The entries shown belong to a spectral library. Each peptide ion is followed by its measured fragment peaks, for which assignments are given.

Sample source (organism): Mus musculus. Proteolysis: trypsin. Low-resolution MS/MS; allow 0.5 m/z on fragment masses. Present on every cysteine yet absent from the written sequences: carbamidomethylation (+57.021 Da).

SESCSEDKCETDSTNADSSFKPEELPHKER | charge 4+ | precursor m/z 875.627
1134.65=100(y9) 1135.56=51(y9 isotope) 129.11=50 666.40=48(y5) 217.14=43(b2)
189.09=34(a2) 567.90=28(y9 2+) 942.64=26(y16 2+) 850.05=22(y14 2+) 1136.59=22
792.61=21(y13 2+) 885.73=21(y15 2+) 632.02=18(y10 2+) 908.51=17(y7) 779.43=16(y6)
304.15=15(y2 or b3) 244.13=15 175.14=14(y1) 276.11=14(a3) 667.40=13(y5 isotope)
1036.82=13(y18 2+ or b19-H2O 2+) 606.52=12 705.45=12(y11 2+) 569.19=12(y4) 886.51=11
1037.59=10(y8) 799.89=10 290.17=9 247.97=9 794.05=9
748.86=9 992.93=9(y17 2+) 432.33=9(y3) 662.23=9(b6-H2O) 925.59=9
642.39=9 869.78=9 1262.70=9(y10) 851.00=9 793.25=9
740.47=9 843.60=9 707.26=8 867.12=8 780.29=8(y6 isotope)
616.28=8 1094.32=8(y19 2+) 356.19=8 774.21=8 286.10=8
1145.04=8 795.16=8 579.17=8 832.54=8 171.04=8
120.12=7(F immonium) 867.85=7 984.49=7 904.42=7 844.58=7
460.17=7 630.72=7 943.61=7 826.90=7
Confidence in the match: firm, 99%

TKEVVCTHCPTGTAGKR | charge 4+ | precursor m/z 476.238
129.12=100 766.41=41 467.61=29 431.31=29(y4) 603.32=28
360.29=28(y3) 787.50=25(y8) 201.15=25 673.39=22(y12 2+ or y7-NH3) 589.45=21(y6)
110.11=20(H immonium) 175.15=20(y1) 445.24=19 141.08=18 459.22=17
458.31=15(b4) 767.39=15 723.40=15 130.14=14 453.96=14
788.45=14(y8 isotope) 186.15=14 414.31=13(y4-NH3) 361.30=13 947.50=13(y9)
230.18=13(b2) 532.28=13(y5) 440.37=12 559.23=12 443.57=11
587.24=11 171.09=11 229.17=11 147.09=11 442.54=11
722.73=11 494.53=10 359.26=10(b3) 298.17=10 183.12=10
593.46=10(y11 2+) 690.35=10(y7) 426.45=10 464.32=10 381.21=10
420.98=10 385.34=10 449.15=10 664.56=10 446.00=10
424.19=10 454.87=10 418.48=9 143.17=9 560.26=9
399.16=9 372.19=9 187.13=9 405.94=9 239.10=9
136.08=9 394.38=9(y8 2+) 133.04=9 185.17=9
Confidence in the match: firm, 99%

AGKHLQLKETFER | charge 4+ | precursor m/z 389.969
129.11=100(b2) 226.13=35(y3 2+) 275.21=34 147.13=32 130.06=22
175.11=22(y1) 120.11=20(F immonium) 244.11=20 110.11=19(H immonium) 372.19=18
355.09=16 552.33=15(y4) 231.15=14 681.35=13(y5) 316.36=12
451.24=12(y3) 209.10=11 373.16=10 304.12=10(y2) 145.13=9
251.14=9 242.14=9 340.83=9 257.11=8(b3) 262.25=8
376.27=8(b4-H2O) 240.22=8(b3-NH3) 357.05=8 223.17=8 131.10=8
102.08=7 136.11=7 186.13=7 361.16=7 227.11=7
286.29=7 322.78=7 354.10=7 663.33=7(y5-H2O) 379.19=6
199.13=6 173.00=6 305.23=6 516.82=6 224.11=6
258.15=6 225.08=6 159.06=6 338.25=5 350.26=5
287.15=5 197.13=5 409.12=5 366.31=5 288.16=5
185.13=5 285.15=5 711.48=5 452.28=5 553.29=5(y4 isotope)
394.20=5(b4) 184.14=5 277.16=5 352.31=5
Confidence in the match: firm, 99%